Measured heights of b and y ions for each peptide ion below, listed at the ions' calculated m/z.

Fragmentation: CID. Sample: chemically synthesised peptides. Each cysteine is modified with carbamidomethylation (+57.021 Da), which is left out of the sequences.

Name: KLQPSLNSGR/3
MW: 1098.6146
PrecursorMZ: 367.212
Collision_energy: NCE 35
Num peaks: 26
116.57 2 y2++
160.09 1 y3++
175.12 33 y1
217.11 21 y4++
232.14 13 y2
234.15 1 b4++
242.19 15 b2
273.65 14 y5++
277.67 58 b5++
317.17 2 y6++
319.17 54 y3
334.21 42 b6++
365.70 1 y7++
370.24 12 b3
391.23 21 b7++
429.73 18 y8++
433.22 100 y4
434.75 34 b8++
463.26 10 b9++
467.30 2 b4
546.30 39 y5
554.33 22 b5
633.33 13 y6
667.41 14 b6
781.46 1 b7
858.44 1 y8

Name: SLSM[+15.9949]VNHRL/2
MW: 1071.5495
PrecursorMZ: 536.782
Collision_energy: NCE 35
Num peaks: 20
201.12 8 b2
270.16 6 y4++
288.16 16 b3
288.20 16 y2
319.69 2 y5++
393.18 11 b7++
393.21 11 y6++
425.26 19 y3
435.19 4 b4
436.72 100 y7++
471.23 44 b8++
493.27 6 y8++
539.30 5 y4
638.37 25 y5
648.30 1 b6
785.36 12 b7
785.41 12 y6
872.44 22 y7
941.46 1 b8
985.52 1 y8

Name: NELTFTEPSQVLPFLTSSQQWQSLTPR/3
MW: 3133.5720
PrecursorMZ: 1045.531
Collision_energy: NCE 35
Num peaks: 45
351.20 6 y6++
357.18 7 b3
373.22 62 y3
444.24 6 y7++
458.22 11 b4
486.30 10 y4
572.30 9 y9++
573.34 43 y5
605.29 16 b5
659.33 3 y11++
701.39 30 y6
706.34 22 b6
709.85 7 y12++
766.40 18 y13++
835.38 52 b7
887.47 32 y7
888.46 40 y15++
932.44 36 b8
945.00 38 y16++
994.53 33 y17++
1015.53 43 y8
1019.47 30 b9
1058.56 15 y18++
1143.59 19 y9
1147.53 33 b10
1150.61 36 y20++
1215.13 37 y21++
1230.62 19 y10
1246.59 52 b11
1265.65 19 y22++
1317.65 23 y11
1359.68 100 b12
1389.71 42 y24++
1418.70 8 y12
1446.25 17 y25++
1456.73 9 b13
1510.77 2 y26++
1531.79 8 y13
1603.80 8 b14
1678.85 4 y14
1716.88 14 b15
1817.93 11 b16
1888.99 2 y16
1904.96 1 b17
1992.00 1 b18

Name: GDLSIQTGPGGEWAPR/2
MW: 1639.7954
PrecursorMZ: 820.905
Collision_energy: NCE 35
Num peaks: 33
272.17 29 y2
286.14 2 b3
343.21 18 y3
373.17 6 b4
435.22 2 y8++
486.26 11 b5
514.25 2 y10++
529.29 23 y4
578.28 9 y11++
614.31 13 b6
634.82 11 y12++
658.33 11 y5
678.34 11 y13++
715.35 32 y6
715.36 32 b7
734.88 8 y14++
772.37 18 y7
772.38 18 b8
792.39 22 y15++
869.43 70 y8
869.44 70 b9
926.45 100 y9
926.46 100 b10
983.48 4 b11
1027.50 77 y10
1112.52 14 b12
1155.55 81 y11
1268.64 8 y12
1298.60 18 b13
1355.67 3 y13
1369.64 41 b14
1466.69 3 b15
1468.75 1 y14

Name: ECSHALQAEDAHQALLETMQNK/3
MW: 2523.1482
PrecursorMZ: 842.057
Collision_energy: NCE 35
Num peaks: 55
261.16 7 y2
290.08 3 b2
293.11 1 b5++
311.15 3 y5++
377.11 4 b3
389.21 8 y3
432.22 5 y7++
449.20 3 b8++
513.72 5 b9++
514.17 12 b4
520.25 14 y4
524.28 5 y9++
571.23 4 b10++
585.21 10 b5
588.31 10 y10++
606.75 11 b11++
621.30 39 y5
656.84 41 y11++
675.28 36 b12++
692.36 100 y12++
698.29 16 b6
739.31 42 b13++
749.87 62 y13++
750.35 62 y6
774.83 40 b14++
814.39 65 y14++
826.35 18 b7
831.37 30 b15++
849.91 8 y15++
863.43 36 y7
887.91 37 b16++
897.39 10 b8
913.94 12 y16++
952.43 27 b17++
970.48 56 y17++
976.51 32 y8
1002.96 13 b18++
1006.00 21 y18++
1026.43 13 b9
1047.55 65 y9
1068.48 22 b19++
1074.53 17 y19++
1118.04 30 y20++
1132.51 11 b20++
1141.46 39 b10
1175.61 35 y10
1189.53 5 b21++
1212.49 18 b11
1312.67 4 y11
1349.55 4 b12
1383.70 3 y12
1498.73 3 y13
1548.65 2 b14
1661.73 1 b15
1698.81 1 y15

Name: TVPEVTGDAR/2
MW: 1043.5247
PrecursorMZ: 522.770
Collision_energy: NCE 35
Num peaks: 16
175.12 1 y1
201.12 4 b2
246.16 2 y2
298.18 1 b3
361.18 1 y3
418.20 1 y4
422.71 100 y8++
427.22 1 b4
519.25 1 y5
618.32 1 y6
627.33 1 b6
684.36 1 b7
747.36 1 y7
799.38 1 b8
844.42 15 y8
870.42 1 b9

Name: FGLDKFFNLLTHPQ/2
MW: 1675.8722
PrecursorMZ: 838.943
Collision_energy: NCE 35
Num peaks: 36
244.13 20 y2
318.18 3 b3
381.19 13 y3
428.22 1 b7++
433.21 27 b4
482.24 18 y4
485.25 1 b8++
485.26 1 y8++
541.79 1 b9++
558.80 1 y9++
561.30 20 b5
595.32 38 y5
598.33 1 b10++
622.84 42 y10++
648.85 1 b11++
680.36 27 y11++
708.37 83 b6
708.40 83 y6
717.38 22 b12++
736.90 14 y12++
765.41 17 y13++
765.91 17 b13++
822.45 36 y7
855.44 23 b7
969.48 99 b8
969.52 99 y8
1082.57 25 b9
1116.58 100 y9
1195.65 24 b10
1244.68 18 y10
1296.70 22 b11
1359.71 6 y11
1433.76 80 b12
1472.79 1 y12
1529.81 1 y13
1530.81 1 b13